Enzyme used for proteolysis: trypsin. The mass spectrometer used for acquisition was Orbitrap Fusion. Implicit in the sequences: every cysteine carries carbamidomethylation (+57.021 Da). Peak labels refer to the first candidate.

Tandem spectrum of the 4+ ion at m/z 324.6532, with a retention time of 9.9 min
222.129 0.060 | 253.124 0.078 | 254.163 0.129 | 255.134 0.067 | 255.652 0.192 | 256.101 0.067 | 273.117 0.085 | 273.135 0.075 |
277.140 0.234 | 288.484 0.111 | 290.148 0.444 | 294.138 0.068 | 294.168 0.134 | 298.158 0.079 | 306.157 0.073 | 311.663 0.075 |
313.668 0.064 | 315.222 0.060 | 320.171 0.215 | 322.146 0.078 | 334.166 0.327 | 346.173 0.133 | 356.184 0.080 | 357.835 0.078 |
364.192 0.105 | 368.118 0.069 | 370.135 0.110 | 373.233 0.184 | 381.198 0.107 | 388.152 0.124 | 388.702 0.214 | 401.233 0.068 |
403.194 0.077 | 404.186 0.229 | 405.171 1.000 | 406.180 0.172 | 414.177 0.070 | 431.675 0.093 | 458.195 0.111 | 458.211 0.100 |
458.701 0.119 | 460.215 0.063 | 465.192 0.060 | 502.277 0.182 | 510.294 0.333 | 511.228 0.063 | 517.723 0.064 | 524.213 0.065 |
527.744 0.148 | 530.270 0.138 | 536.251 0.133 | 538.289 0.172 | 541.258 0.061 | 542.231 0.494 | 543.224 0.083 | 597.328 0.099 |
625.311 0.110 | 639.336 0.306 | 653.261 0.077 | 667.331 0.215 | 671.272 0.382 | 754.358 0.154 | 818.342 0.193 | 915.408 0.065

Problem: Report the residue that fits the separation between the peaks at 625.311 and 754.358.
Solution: The observed gap, 129.047, agrees with the residue mass of glutamate (E), 129.043.

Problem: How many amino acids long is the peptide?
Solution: The peptide has 10 residues.

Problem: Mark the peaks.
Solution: 290.15 y2; 405.17 y3; 542.23 y4; 671.27 y5; 818.34 y6; 458.20 y7++; 536.25 y8++; 357.84 y8+++; 381.20 b3; 625.31 b5; 754.36 b6; 273.12 y2-NH3; 388.15 y3-NH3; 524.21 y4-H2O; 653.26 y5-H2O; 527.74 y8-NH3++; 368.12 internal-HN(+0.98)D; 414.18 internal-FEH; 511.23 internal-PFEH; 530.27 internal-RPFE; 538.29 internal-HRPF; 458.70 y7++ isotope

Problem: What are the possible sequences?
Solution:
1. SHRPFEHN(+0.98)DR (99%)

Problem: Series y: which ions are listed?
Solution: y2, y3, y4, y5, y6, y7 and y8.

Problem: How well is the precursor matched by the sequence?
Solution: Calc. m/z 324.6524, error +2.6 ppm.